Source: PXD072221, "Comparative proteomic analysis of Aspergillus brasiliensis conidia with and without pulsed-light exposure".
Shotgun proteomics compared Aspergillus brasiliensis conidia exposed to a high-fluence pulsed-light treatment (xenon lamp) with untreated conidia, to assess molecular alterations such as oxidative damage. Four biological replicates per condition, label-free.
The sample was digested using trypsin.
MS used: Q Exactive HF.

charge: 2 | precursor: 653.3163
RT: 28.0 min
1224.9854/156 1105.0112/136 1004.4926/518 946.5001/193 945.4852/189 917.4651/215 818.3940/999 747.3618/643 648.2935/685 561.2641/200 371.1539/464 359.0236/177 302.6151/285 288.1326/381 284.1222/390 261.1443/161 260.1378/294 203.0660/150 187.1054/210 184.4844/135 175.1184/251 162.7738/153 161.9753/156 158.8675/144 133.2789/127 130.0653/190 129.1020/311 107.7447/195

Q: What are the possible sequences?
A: DSVSVAVSPSSDR
P(correct): 0.99

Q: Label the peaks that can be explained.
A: y1 = 175.1184; y5 = 561.2641; y6 = 648.2935; y7 = 747.3618; y8 = 818.3940; y9 = 917.4651; y10 = 1004.4926; b2 = 203.0660; b3-18 = 284.1222; b4-18 = 371.1539; int(SV) = 187.1054

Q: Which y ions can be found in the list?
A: y1, y5, y6, y7, y8, y9 and y10.

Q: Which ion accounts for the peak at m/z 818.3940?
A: m/z 818.3940 is due to y8, that is, the last 8 residues (AVSPSSDR), charge 1+.

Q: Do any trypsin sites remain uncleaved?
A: The peptide contains none.

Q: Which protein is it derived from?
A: Aconitate hydratase, mitochondrial (ASPBRDRAFT_40905, A0A1L9UNG2), residues 533 to 545.